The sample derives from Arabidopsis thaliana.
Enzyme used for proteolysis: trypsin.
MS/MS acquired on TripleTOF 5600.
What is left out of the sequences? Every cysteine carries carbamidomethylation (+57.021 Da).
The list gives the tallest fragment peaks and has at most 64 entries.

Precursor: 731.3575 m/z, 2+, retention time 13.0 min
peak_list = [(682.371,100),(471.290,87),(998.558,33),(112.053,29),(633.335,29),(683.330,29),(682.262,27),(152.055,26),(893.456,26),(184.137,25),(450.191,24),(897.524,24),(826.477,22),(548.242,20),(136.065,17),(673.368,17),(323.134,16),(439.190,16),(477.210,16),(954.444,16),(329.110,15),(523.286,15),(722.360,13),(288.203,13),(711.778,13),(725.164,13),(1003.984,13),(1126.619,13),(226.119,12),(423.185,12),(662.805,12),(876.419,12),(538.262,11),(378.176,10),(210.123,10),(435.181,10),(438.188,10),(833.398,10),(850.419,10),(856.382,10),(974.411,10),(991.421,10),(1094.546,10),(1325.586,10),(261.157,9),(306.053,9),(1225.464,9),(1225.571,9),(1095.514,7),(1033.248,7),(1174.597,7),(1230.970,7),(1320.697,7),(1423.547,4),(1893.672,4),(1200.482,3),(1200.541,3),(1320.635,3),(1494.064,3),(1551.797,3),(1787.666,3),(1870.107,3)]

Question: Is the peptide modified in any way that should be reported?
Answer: Yes. What should be reported: phosphorylation on S2.

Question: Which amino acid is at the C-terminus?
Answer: K, lysine.

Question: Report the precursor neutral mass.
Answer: That works out to 1460.700 Da: (m/z − 1.00728) × 2.

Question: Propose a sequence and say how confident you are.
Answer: AS[Phospho]PQTAQNLPLNK (99%)

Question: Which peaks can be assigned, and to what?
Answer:
| m/z | ion |
|---|---|
| 261.157 | y2 |
| 471.290 | y4 |
| 538.262 | b6-98 |
| 682.371 | prec-98(2+) |
| 722.360 | prec-18(2+) |
| 826.477 | y7 |
| 893.456 | b9-98 |
| 897.524 | y8 |
| 991.421 | b9 |
| 998.558 | y9 |
| 1126.619 | y10 |